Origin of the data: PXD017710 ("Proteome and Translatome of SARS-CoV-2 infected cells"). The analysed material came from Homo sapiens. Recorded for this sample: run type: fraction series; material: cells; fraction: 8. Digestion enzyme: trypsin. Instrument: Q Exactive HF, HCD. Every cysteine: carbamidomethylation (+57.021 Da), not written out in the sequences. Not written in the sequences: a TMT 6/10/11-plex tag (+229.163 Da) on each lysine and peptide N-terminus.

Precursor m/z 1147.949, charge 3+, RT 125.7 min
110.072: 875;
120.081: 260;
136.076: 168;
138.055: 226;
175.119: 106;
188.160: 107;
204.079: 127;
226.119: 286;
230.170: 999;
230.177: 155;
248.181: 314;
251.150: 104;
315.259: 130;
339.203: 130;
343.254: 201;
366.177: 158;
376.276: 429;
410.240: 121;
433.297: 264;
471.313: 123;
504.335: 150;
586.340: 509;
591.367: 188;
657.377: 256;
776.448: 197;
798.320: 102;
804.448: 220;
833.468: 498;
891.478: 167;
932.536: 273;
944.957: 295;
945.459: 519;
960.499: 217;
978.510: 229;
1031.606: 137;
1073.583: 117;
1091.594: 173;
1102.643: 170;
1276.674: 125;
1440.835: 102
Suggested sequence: LQDAFSSIGQSCHLDLPQIAVVGGQSAGK
Estimated confidence: high, 99%
Chemical formula: C144[13C]8H247N39[15N]2O47S | Theoretical neutral mass: 3440.8128 Da | Explained intensity: 87% | Bonds covered: 20 of 28 | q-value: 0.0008 | Protein match: Dynamin-2 (DNM2, P50570) | Location: 16-44 | Neutral mass: 3440.825 Da
Fragment annotation:
110.072: H immonium
120.081: F immonium
226.119: int. PQ
230.170: whole tag
251.150: int. HL
315.259: a1
339.203: int. LPQ
343.254: b1
366.177: int. HLD
376.276: y1
410.240: int. PQIA
433.297: y2
471.313: b2
504.335: y3
586.340: b3
591.367: y4
657.377: b4
776.448: y6
804.448: b5
833.468: y7
891.478: b6
932.536: y8
944.957: b15^2
945.459: b15^2 iso1
960.499: b7-H2O
978.510: b7
1031.606: y9
1073.583: b8-H2O
1091.594: b8
1102.643: y10
1276.674: b10
1440.835: y13